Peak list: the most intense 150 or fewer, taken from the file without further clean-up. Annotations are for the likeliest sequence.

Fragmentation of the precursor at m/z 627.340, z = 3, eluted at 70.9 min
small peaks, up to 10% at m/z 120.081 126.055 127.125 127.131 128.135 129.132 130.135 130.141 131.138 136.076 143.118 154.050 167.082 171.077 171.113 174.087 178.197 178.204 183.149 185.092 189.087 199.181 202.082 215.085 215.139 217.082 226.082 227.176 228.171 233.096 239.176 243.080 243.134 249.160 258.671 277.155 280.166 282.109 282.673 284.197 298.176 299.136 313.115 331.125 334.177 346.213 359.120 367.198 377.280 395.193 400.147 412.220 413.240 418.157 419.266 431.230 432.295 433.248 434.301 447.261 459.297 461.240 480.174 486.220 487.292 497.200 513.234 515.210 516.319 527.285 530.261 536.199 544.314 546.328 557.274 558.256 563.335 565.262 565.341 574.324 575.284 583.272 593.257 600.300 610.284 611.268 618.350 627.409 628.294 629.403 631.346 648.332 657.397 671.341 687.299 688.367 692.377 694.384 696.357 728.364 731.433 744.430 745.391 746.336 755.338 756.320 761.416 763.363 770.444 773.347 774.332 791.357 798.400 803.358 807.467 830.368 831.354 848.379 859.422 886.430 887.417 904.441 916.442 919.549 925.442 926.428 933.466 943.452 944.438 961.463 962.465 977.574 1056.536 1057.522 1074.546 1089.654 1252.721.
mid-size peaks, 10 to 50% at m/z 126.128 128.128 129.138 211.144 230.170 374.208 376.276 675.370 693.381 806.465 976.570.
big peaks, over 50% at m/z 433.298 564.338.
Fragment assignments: 126.128 reporter; 127.125 reporter; 127.131 reporter; 128.128 reporter; 128.135 reporter; 129.132 reporter; 129.138 reporter; 130.135 reporter; 130.141 reporter; 131.138 reporter; 136.076 imm Y; 143.118 IG-CO internal; 167.082 SP-H2O internal; 171.113 IG internal; 174.087 NS-CO internal; 183.149 PL-CO internal; 185.092 SP internal; 189.087 a2; 199.181 IL-CO internal; 202.082 NS internal; 211.144 PL internal; 215.139 LE-CO internal; 217.082 b2; 227.176 IL internal; 230.170 tag ion; 243.134 LE internal; 249.160 LY-CO internal; 277.155 LY internal; 280.166 SPL-H2O internal; 282.673 y3 2+; 284.197 IGI internal; 298.176 SPL internal; 299.136 NSP internal; 313.115 b3-H2O; 331.125 b3; 334.177 YIG internal; 374.208 PLY internal; 376.276 y1; 377.280 y1 isotope; 400.147 b4-H2O; 412.220 NSPL internal; 413.240 GILE internal; 418.157 b4; 433.298 y2; 434.301 y2 isotope; 447.261 LYIG internal; 461.240 SPLY internal; 487.292 PLYI internal; 497.200 b5-H2O; 515.210 b5; 544.314 PLYIG internal; 546.328 y3-H2O; 564.338 y3; 565.341 y3 isotope; 610.284 b6-H2O; 611.268 b6-NH3; 618.350 y9-NH3 2+; 657.397 PLYIGI internal; 675.370 y4-H2O; 693.381 y4; 694.384 y4 isotope; 763.363 a7; 773.347 b7-H2O; 774.332 b7-NH3; 791.357 b7; 806.465 y5; 807.467 y5 isotope; 886.430 b8-H2O; 887.417 b8-NH3; 904.441 b8; 919.549 y6; 933.466 a9; 943.452 b9-H2O; 944.438 b9-NH3; 961.463 b9; 962.465 b9 isotope; 976.570 y7; 977.574 y7 isotope; 1056.536 b10-H2O; 1057.522 b10-NH3; 1074.546 b10; 1089.654 y8; 1252.721 y9
Sequence: SENSPLYIGILEMGK[+229.1629] 99%
Elemental formula: C81[13C]4H139N18[15N]O26S
Calculated monoisotopic mass: 1878.9964 Da
Share of listed intensity explained: 85%
Cleavages seen: 13 of 14
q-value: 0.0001
From protein: Solute carrier organic anion transporter family member 1A1 (Slco1a1, Q9QXZ6)
Residues: 189-203
Taxon: Mus musculus

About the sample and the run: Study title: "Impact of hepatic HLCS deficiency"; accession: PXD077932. The sample originates from Mus musculus. Cleavage enzyme: trypsin. Mass spectrometer: Orbitrap Fusion Lumos. Fragmentation method: HCD.